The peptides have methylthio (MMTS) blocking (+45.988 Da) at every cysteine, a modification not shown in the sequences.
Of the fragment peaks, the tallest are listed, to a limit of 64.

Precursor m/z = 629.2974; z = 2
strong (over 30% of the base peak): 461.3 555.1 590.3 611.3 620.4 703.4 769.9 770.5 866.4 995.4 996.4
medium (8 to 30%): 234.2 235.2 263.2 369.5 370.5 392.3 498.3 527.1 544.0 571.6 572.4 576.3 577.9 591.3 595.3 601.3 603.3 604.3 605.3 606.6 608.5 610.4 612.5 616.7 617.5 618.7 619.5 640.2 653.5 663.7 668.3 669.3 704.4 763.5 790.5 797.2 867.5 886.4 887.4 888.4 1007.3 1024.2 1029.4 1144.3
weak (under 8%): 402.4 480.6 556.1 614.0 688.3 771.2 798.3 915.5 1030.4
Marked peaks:
234.2: y(2) +SK
461.3: y(4) +NI
590.3: y(5) +E
703.4: y(6) +I
866.4: y(7) +Y
995.4: y(8) +E
498.3: y(8)^2+
1144.3: y(9) +C
263.2: b(2) +LC
392.3: b(3) +E
555.1: b(4) +Y
668.3: b(5) +I
797.2: b(6) +E
235.2: a(2)
527.1: a(4)
620.4: precursor-18^2+
556.1: b(4) iso1
591.3: y(5) iso1
669.3: b(5) iso1
704.4: y(6) iso1
798.3: b(6) iso1
867.5: y(7) iso1
996.4: y(8) iso1
Possible sequences:
- LCEYIENISK, confident, 99%
Formula: C54H88N12O18S2
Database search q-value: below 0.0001
From protein: 6-phosphogluconolactonase (BEMITA_LOCUS2889, A0A9P0F0B8)
Residues: 20-29
Organism: Bemisia tabaci
Order not fixed by the main ion series: N7-I8, S9-K10

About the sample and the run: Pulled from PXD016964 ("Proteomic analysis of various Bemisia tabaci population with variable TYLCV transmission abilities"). Sample from Bemisia tabaci. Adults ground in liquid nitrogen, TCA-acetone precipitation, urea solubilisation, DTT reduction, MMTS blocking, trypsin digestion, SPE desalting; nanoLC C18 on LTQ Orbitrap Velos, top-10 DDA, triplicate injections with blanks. Sample details: material: whole adult insects; medium: cotton seedlings. The peptides result from digestion with trypsin. Mass spectrometer: LTQ Orbitrap Velos. The fragment scans are low resolution (about ±0.5 m/z).